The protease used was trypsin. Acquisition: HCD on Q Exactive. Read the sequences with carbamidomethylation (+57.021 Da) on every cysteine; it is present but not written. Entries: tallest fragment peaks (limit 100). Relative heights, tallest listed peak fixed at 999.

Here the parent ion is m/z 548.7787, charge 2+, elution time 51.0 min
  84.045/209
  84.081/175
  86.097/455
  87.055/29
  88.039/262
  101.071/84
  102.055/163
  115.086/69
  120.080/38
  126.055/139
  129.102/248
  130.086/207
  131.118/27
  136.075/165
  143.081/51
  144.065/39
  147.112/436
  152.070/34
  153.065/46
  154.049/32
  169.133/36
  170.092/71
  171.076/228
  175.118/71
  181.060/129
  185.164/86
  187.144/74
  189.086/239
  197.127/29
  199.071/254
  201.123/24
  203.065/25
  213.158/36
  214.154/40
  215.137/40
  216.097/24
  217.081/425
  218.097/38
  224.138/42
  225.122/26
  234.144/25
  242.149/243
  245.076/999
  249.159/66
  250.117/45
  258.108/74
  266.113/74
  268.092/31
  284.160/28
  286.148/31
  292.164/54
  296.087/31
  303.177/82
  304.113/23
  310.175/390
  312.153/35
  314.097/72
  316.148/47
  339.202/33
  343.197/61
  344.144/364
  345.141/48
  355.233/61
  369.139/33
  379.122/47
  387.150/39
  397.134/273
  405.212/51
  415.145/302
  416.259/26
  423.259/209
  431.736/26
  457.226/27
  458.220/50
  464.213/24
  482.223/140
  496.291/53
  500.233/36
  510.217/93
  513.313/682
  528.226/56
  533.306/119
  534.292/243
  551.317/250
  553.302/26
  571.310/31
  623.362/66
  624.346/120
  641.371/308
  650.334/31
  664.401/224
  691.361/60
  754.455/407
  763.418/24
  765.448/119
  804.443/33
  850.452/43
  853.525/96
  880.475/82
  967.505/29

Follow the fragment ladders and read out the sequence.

The precursor ion (m/z 548.7787, charge 2+) has a neutral mass of 1095.543 Da.

With water plus a proton (19.018) as the starting point, the y ladder from the C-terminus reads:
y1 147.112: +128.094 = K
y2 310.175: +163.063 = Y
y3 423.259: +113.084 = L/I
y4 551.317: +128.058 = Q
y5 664.401: +113.084 = L/I
y6 765.448: +101.047 = T
y7 880.475: +115.027 = D
y8 967.505: +87.030 = S
Beyond the last y ion, up to the whole peptide (MH+): 129.05 = E

Record: peptide ESDTIQLYK, matched; mass 1095.545 Da, calculated. The steps do not tell L from I, so the letters chosen there are not shown by the ladders.

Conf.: very high
Interpreted peaks: imm E-H2O (84.05); imm K-NH3 (84.08); imm L/I (86.10); imm D (88.04); imm Q (101.07); a(1) (102.06); y(1)-H2O (129.10); y(1)-NH3 (130.09); imm Y (136.08); y(1) (147.11); a(2) (189.09); b(2)-H2O (199.07); b(2) (217.08); y(2)-H2O (292.16); a(3) (304.11); y(2) (310.18); b(3)-H2O (314.10); int(TIQ) (343.20); int(IQL) (355.23); int(QLY) (405.21); b(4)-H2O (415.15); y(3) (423.26); y(7)-H2O++ (431.74); int(DTIQ) (458.22); b(5)-H2O (528.23); y(4)-H2O (533.31); y(4)-NH3 (534.29); y(4) (551.32); y(5) (664.40); y(6) (765.45); y(7) (880.48); y(8) (967.51)
Probably co-isolated: DEVIQPIGAR (2+), giving y(1) (175.12); b(2) (245.08); y(3) (303.18); b(3) (344.14); y(4) (416.26); b(4) (457.23); y(5) (513.31); y(6) (641.37); y(7) (754.46); y(8) (853.53)